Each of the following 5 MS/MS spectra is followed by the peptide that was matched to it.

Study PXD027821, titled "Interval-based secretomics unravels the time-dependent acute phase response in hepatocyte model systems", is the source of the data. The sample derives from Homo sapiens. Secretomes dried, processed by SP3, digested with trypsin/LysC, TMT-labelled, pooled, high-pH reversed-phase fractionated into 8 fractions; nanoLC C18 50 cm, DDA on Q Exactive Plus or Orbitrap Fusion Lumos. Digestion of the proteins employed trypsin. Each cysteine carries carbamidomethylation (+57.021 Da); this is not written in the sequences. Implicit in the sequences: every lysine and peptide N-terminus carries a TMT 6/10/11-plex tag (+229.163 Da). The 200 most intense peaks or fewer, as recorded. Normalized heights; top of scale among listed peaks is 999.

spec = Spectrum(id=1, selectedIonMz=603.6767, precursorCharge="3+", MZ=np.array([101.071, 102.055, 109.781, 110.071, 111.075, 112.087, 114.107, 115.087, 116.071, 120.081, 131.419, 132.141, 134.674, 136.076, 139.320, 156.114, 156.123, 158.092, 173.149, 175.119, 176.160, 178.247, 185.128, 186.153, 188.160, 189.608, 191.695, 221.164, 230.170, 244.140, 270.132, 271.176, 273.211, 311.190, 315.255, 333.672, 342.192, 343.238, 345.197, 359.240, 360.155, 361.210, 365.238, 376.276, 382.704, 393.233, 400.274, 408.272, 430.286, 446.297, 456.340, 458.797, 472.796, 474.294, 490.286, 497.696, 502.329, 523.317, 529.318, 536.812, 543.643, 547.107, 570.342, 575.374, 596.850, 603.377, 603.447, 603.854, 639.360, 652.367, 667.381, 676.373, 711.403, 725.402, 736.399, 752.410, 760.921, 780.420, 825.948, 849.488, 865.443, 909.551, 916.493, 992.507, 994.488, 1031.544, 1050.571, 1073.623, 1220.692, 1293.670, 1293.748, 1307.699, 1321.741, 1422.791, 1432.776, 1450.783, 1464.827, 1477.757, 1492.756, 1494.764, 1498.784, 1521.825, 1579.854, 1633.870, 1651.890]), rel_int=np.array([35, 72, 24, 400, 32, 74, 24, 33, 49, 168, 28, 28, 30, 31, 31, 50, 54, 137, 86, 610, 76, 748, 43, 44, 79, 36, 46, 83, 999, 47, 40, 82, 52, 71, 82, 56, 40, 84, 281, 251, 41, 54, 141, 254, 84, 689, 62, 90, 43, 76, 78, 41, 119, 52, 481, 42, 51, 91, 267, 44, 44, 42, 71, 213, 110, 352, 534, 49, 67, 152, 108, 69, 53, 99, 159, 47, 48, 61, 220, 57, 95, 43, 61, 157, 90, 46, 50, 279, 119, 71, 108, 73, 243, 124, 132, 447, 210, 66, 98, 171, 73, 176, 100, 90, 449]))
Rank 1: DLKEEFTEALR, 99%
Share of listed intensity explained: 38%
Backbone bonds with an ion: 10 of 10
Protein match: Tripeptidyl-peptidase 2 (TPP2, P29144)
Position in protein: 1016-1026
Taxon: Homo sapiens
Peak assignments: 230.170 = cleaved tag, 175.119 = y1, 1450.783 = b8, 345.197 = b1, 1073.623 = b5, 359.240 = y3, 1321.741 = b7, 1464.827 = y10, 1521.825 = b9, 120.081 = Imm-F, 736.399 = y6, 652.367 = b7-H2O²⁺, 158.092 = y1-NH3, 1432.776 = b8-H2O, 1422.791 = a8, 1220.692 = b6, 472.796 = b4²⁺, 1293.748 = a7, 865.443 = y7, 994.488 = y8, 408.272 = b3²⁺, 271.176 = y2-NH3, 112.087 = Imm-R-NH3, 102.055 = Imm-E, 676.373 = y9²⁺, 752.410 = b9-H2O²⁺, 430.286 = a2

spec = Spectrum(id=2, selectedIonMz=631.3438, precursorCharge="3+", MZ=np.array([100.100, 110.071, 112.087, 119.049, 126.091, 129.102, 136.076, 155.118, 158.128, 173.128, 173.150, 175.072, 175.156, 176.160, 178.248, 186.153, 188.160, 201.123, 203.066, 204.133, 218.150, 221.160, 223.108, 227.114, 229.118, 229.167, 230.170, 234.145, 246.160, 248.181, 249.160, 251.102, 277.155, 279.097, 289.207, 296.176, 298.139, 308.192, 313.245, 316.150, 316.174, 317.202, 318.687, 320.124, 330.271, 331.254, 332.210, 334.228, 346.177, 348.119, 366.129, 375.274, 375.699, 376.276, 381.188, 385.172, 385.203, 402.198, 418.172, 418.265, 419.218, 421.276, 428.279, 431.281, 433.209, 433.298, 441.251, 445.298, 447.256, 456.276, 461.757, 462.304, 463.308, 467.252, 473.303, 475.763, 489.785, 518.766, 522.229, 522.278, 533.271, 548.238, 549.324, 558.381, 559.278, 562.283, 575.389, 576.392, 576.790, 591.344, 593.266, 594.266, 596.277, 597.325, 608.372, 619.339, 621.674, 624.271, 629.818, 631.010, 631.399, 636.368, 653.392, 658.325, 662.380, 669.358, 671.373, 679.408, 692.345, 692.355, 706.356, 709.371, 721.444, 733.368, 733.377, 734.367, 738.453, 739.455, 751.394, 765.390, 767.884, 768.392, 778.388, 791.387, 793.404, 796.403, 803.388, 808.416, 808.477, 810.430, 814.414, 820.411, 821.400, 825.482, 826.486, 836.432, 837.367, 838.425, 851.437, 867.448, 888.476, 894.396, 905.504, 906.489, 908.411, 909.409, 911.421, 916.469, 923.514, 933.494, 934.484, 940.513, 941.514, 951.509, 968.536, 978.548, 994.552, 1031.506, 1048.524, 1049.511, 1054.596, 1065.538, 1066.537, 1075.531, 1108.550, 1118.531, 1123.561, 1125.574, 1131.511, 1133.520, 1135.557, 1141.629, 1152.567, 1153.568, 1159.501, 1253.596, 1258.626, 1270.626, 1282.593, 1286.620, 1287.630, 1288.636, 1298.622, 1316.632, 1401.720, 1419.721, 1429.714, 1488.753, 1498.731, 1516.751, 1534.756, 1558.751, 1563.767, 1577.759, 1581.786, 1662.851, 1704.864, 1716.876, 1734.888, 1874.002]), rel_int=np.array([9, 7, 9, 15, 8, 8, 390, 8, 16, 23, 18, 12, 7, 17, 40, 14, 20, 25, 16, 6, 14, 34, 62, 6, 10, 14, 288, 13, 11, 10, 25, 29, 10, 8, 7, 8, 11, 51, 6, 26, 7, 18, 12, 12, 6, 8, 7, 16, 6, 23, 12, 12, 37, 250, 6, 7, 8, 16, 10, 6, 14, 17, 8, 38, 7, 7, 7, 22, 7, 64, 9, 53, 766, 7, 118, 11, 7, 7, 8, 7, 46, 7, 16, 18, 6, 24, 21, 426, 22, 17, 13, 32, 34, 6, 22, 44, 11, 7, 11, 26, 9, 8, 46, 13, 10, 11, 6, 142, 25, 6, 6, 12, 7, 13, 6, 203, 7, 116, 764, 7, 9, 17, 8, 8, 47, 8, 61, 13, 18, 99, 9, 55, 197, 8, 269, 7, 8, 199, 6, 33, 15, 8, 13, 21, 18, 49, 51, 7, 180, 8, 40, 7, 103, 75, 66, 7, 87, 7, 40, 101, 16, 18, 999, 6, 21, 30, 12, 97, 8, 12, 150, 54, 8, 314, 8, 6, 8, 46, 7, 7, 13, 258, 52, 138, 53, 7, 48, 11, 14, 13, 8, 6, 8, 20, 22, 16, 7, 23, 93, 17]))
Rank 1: SRYDSIDSYLSK, 99%
Share of listed intensity explained: 76%
Backbone bonds with an ion: 11 of 11
Protein match: Glutamate--cysteine ligase catalytic subunit (GCLC, P48506)
Position in protein: 327-338
Taxon: Homo sapiens
Peak assignments: 1066.537 = b7, 463.308 = y2, 751.394 = b4, 576.392 = y3, 136.076 = Imm-Y, 1153.568 = b8, 230.170 = cleaved tag, 826.486 = y5, 1288.636 = a9, 376.276 = y1, 734.367 = b4-NH3, 838.425 = b5, 821.400 = b5-NH3, 923.514 = a6, 1135.557 = b8-H2O, 1316.632 = b9, 473.303 = b2, 739.455 = y4, 941.514 = y6, 1049.511 = b7-NH3, 810.430 = a5, 1125.574 = a8, 951.509 = b6, 456.276 = b2-NH3, 223.108 = int SY-CO, 820.411 = b5-H2O, 1141.629 = y8, 1401.720 = y10-H2O, 1298.622 = b9-H2O, 1429.714 = b10, 619.339 = b3-NH3, 934.484 = b6-NH3, 1048.524 = b7-H2O, 251.102 = int SY, 316.150 = int DSI, 201.123 = int SI, 249.160 = int YL-CO, 173.128 = int SI-CO, 348.119 = int YDS-H2O, 445.298 = y2-H2O, 608.372 = a3, 808.477 = y5-H2O, 317.202 = b1, 558.381 = y3-H2O, 1054.596 = y7, 203.066 = int DS, 1498.731 = b11-H2O, 1516.751 = b11, 366.129 = int YDS, 175.072 = int DS-CO, 318.687 = b3²⁺, 1488.753 = a11, 298.139 = int DSI-H2O, 277.155 = int YL, 229.118 = int ID, 112.087 = Imm-R-NH3, 279.097 = int YD, 522.229 = int RYDS, 933.494 = b6-H2O, 636.368 = b3, 721.444 = y4-H2O, 1419.721 = y10, 289.207 = a1, 467.252 = b6-H2O²⁺, 706.356 = b10-H2O²⁺, 733.377 = b4-H2O

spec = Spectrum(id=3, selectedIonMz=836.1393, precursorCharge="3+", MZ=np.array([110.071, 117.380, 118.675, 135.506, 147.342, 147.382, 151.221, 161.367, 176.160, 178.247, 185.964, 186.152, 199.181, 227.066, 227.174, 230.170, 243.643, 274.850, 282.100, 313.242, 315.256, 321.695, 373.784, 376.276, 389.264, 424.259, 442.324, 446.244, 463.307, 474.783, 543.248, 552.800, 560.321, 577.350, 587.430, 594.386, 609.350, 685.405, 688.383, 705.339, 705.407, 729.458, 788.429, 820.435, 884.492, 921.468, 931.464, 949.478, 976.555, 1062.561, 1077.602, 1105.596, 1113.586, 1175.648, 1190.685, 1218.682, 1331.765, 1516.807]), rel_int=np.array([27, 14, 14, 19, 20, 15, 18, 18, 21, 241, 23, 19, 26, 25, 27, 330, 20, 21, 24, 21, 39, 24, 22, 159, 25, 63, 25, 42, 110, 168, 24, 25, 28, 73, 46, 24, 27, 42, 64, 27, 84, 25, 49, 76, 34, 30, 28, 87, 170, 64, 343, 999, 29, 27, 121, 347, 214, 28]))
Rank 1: KMEEEILLLEDQNSK, 99%
Share of listed intensity explained: 73%
Backbone bonds with an ion: 13 of 14
Protein match: Myosin-10 (MYH10, P35580)
Position in protein: 982-996
Taxon: Homo sapiens
Peak assignments: 1105.596 = b5, 1218.682 = b6, 1077.602 = a5, 230.170 = cleaved tag, 1331.765 = b7, 976.555 = b4, 376.276 = y1, 1190.685 = a6, 463.307 = y2, 949.478 = y6, 705.407 = y4, 820.435 = y5, 577.350 = y3, 1062.561 = y7, 688.383 = y4-NH3, 424.259 = b3²⁺, 587.430 = b1, 560.321 = y3-NH3, 931.464 = y6-H2O, 227.174 = int IL, 1175.648 = y8, 199.181 = int IL-CO

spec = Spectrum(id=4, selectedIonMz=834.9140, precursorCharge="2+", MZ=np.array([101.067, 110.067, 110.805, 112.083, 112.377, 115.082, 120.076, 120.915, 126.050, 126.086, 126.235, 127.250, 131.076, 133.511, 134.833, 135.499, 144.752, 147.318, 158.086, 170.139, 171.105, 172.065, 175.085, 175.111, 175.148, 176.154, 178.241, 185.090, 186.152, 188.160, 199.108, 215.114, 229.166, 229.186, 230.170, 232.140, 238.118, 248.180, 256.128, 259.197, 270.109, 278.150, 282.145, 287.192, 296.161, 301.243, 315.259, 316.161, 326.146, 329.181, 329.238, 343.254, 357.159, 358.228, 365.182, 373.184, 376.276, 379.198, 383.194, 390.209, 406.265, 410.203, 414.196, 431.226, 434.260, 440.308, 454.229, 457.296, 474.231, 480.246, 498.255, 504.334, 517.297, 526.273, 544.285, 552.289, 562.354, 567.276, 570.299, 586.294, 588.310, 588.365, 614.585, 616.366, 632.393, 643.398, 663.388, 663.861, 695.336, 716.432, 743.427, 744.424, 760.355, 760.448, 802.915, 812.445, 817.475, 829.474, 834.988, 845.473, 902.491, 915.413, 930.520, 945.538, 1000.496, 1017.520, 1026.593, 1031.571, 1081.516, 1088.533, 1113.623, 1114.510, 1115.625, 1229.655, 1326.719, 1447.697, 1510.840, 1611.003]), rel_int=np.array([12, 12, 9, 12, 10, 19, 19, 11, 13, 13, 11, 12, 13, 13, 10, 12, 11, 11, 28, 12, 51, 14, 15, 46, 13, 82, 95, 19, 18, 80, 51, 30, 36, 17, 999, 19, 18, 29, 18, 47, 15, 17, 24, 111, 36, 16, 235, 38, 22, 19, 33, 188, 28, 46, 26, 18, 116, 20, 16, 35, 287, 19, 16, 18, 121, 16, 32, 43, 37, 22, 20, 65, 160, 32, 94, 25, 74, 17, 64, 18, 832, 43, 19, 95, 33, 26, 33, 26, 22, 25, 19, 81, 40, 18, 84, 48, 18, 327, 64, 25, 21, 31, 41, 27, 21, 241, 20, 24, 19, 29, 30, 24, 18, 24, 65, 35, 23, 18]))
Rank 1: GFM(ox)VQTGDPTGTGR, 99%
Share of listed intensity explained: 52%
Backbone bonds with an ion: 7 of 13
Protein match: Peptidyl-prolyl cis-trans isomerase-like 3 (PPIL3, Q9H2H8)
Position in protein: 48-61
Taxon: Homo sapiens
Peak assignments: 230.170 = cleaved tag, 588.310 = y6, 406.265 = a2, 1017.520 = b8-CH4SO, 517.297 = b3-CH4SO, 434.260 = b2, 287.192 = b1, 616.366 = b4-CH4SO, 802.915 = p-CH4SO²⁺, 744.424 = b5-CH4SO, 570.299 = y6-H2O, 259.197 = a1, 760.355 = y8, 316.161 = y3-NH3, 474.231 = y5-NH3, 390.209 = y4, 215.114 = y2-NH3, 1088.533 = y11, 845.473 = b6-CH4SO, 902.491 = b7-CH4SO, 232.140 = y2, 1081.516 = b8, 329.181 = int VQT, 238.118 = int PTG-H2O, 373.184 = y4-NH3, 256.128 = int PTG, 414.196 = int PTGTG, 270.109 = int GDP

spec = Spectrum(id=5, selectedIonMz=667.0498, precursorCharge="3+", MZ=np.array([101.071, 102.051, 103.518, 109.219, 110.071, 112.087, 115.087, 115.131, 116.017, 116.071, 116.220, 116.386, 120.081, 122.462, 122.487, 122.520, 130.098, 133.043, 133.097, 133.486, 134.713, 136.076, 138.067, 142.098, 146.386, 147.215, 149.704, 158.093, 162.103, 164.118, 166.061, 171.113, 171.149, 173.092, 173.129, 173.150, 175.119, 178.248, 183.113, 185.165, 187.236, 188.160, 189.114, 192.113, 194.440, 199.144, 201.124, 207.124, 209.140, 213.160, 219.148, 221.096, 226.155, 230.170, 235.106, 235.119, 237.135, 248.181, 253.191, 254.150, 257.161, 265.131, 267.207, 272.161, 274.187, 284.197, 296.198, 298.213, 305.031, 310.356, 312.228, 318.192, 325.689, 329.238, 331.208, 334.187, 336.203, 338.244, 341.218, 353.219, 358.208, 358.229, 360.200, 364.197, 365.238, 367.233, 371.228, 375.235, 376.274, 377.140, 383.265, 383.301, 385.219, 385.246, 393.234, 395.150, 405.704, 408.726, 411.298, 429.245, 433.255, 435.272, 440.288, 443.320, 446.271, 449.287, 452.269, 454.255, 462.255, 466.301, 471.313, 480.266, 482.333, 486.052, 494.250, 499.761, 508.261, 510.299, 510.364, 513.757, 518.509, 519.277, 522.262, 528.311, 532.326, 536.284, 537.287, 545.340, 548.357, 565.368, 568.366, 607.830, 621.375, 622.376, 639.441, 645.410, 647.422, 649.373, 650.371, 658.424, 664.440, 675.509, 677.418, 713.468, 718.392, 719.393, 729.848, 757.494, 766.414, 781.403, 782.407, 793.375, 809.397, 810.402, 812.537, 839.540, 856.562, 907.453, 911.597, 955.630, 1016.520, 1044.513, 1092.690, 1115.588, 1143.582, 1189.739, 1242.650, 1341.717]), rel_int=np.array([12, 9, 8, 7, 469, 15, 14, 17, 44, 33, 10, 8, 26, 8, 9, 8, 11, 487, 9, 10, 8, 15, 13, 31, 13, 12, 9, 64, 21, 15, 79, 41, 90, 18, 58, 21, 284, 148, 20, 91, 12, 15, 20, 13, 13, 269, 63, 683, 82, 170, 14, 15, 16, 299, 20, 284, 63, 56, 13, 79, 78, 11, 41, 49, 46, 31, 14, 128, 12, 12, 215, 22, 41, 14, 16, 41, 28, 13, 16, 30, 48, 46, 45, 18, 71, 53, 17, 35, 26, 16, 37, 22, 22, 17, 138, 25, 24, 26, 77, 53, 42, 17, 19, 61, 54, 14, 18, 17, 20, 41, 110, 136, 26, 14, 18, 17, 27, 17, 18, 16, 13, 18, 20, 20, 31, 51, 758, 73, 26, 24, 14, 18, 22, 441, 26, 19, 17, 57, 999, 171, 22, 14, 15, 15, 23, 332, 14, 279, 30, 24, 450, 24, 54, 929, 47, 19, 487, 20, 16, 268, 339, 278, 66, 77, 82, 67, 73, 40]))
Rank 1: YSGLCPHVVVLVATVR, 99%
Share of listed intensity explained: 81%
Backbone bonds with an ion: 15 of 15
Protein match: C-1-tetrahydrofolate synthase, cytoplasmic (MTHFD1, P11586)
Position in protein: 687-702
Taxon: Homo sapiens
Peak assignments: 650.371 = b4, 810.402 = b5, 537.287 = b3, 207.124 = int PH-CO, 856.562 = y8, 133.043 = Imm-C(cam), 110.071 = Imm-H, 782.407 = a5, 622.376 = a4, 1016.520 = a7, 230.170 = cleaved tag, 175.119 = y1, 235.119 = int PH, 757.494 = y7, 1044.513 = b7, 199.144 = int VV, 955.630 = y9, 312.228 = int VVL, 658.424 = y6, 213.160 = int VL, 393.234 = b1, 480.266 = b2, 298.213 = int VVV, 185.165 = int VL-CO, 171.149 = int VV-CO, 209.140 = int HV-CO, 1143.582 = b8, 254.150 = int VAT-H2O, 257.161 = y2-NH3, 411.298 = int VVVL, 1115.588 = a8, 545.340 = y5, 1242.650 = b9, 365.238 = a1, 1189.739 = y11, 1092.690 = y10, 158.093 = y1-NH3, 201.124 = int TV, 237.135 = int HV, 173.129 = int TV-CO, 446.271 = y4, 429.245 = y4-NH3, 272.161 = int VAT, 358.208 = y3-NH3, 274.187 = y2, 433.255 = int PHVV, 171.113 = int GL, 334.187 = int PHV, 1341.717 = b10, 383.265 = int VLVA, 375.235 = y3, 532.326 = int PHVVV, 284.197 = int LVA, 336.203 = int HVV, 395.150 = int CPH, 907.453 = b6, 462.255 = b2-H2O, 528.311 = y5-NH3, 183.113 = int TV-H2O, 645.410 = int PHVVVL, 839.540 = y8-NH3, 519.277 = b3-H2O, 173.092 = int AT, 452.269 = a2, 371.228 = int VATV, 435.272 = int HVVV, 385.246 = int LVAT, 513.757 = b7-H2O²⁺, 112.087 = Imm-R-NH3, 136.076 = Imm-Y